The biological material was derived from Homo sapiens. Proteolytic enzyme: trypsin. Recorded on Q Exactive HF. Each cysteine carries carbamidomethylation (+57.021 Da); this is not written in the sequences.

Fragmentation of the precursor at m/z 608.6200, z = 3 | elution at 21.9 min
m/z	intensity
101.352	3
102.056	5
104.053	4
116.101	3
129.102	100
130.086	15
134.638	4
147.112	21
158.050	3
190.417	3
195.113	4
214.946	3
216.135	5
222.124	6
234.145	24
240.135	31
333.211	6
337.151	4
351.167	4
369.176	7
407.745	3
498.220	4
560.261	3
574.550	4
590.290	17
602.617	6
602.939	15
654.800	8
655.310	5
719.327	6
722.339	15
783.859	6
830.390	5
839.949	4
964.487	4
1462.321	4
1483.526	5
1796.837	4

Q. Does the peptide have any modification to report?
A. None to report.

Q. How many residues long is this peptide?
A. Residues: 15.

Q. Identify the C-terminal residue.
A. K = lysine.

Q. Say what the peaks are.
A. y1 +K at 147.112, y2 +S at 234.145, y3 +V at 333.211, y6 +MEE at 722.339, y8 +NK at 964.487, y10++ +SQ at 590.290, y11++ +E at 654.800, y12++ +E at 719.327, y13++ +E at 783.859, y1-H2O at 129.102, y1-NH3 at 130.086, y2-H2O at 216.135, b2-H2O at 240.135, b3-H2O at 369.176, b4-H2O at 498.220, a1 at 102.056, precursor-H2O+++ at 602.617, precursor-NH3+++ at 602.939, imm. M at 104.053

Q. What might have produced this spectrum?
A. EKEEESQNKMEEVSK [very likely, 90%]

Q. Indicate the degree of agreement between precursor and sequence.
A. Expected m/z 608.6158; deviation +7.0 ppm.

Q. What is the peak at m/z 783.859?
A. The identity of the m/z 783.859 peak is y13++: the last 13 residues (EEESQNKMEEVSK), charge 2+.

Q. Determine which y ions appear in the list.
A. y1, y2, y3, y6, y8, y10, y11, y12 and y13.

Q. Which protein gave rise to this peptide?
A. Uveal autoantigen with coiled-coil domains and ankyrin repeats (UACA, Q9BZF9), residues 1189 to 1203.